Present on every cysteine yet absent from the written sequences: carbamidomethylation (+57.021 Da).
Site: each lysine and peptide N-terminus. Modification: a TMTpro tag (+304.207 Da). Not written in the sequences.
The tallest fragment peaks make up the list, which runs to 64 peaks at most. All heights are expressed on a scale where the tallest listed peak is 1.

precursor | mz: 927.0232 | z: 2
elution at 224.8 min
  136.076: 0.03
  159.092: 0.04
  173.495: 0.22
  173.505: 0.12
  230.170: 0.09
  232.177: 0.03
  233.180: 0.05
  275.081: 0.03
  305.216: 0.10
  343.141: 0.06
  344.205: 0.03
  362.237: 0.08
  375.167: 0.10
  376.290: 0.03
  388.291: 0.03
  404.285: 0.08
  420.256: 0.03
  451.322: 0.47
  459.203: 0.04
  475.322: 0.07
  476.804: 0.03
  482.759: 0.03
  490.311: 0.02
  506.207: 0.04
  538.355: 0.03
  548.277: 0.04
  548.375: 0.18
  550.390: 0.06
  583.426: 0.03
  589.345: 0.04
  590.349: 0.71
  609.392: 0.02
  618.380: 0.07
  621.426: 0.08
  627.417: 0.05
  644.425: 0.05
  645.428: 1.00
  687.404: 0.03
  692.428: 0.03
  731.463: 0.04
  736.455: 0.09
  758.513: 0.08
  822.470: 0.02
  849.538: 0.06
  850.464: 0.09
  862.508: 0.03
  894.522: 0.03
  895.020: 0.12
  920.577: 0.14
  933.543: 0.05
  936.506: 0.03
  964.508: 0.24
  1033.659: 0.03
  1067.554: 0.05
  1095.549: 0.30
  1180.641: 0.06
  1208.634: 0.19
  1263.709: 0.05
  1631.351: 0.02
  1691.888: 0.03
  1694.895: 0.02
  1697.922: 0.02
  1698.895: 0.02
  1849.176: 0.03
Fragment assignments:
  451.322 y1 +K
  548.375 y2 +P
  645.428 y3 +P
  758.513 y4 +L
  1263.709 y8
  362.237 b1 +G
  475.322 b2 +L
  590.349 b3 +D
  687.404 b4 +P
  850.464 b5 +Y
  964.508 b6 +N
  1095.549 b7 +M
  1208.634 b8 +L
  627.417 y3-H2O
  822.470 a5
  1067.554 a7
  1180.641 a8
  375.167 int PYN
  506.207 int PYNM
  136.076 Y immonium
  305.216 tag ion
Call: GLDPYNMLPPK
Certainty: 90%
Alternative assignments: n/a
Molecular formula: C73[13C]14H139N15[15N]4O22S | Intensity explained: 65% | Bonds covered: 10 of 10 | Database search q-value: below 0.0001

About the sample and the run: The sample is from Mus musculus. Proteolysis was carried out with trypsin. Fragmentation by HCD; spectra measured on Orbitrap Fusion.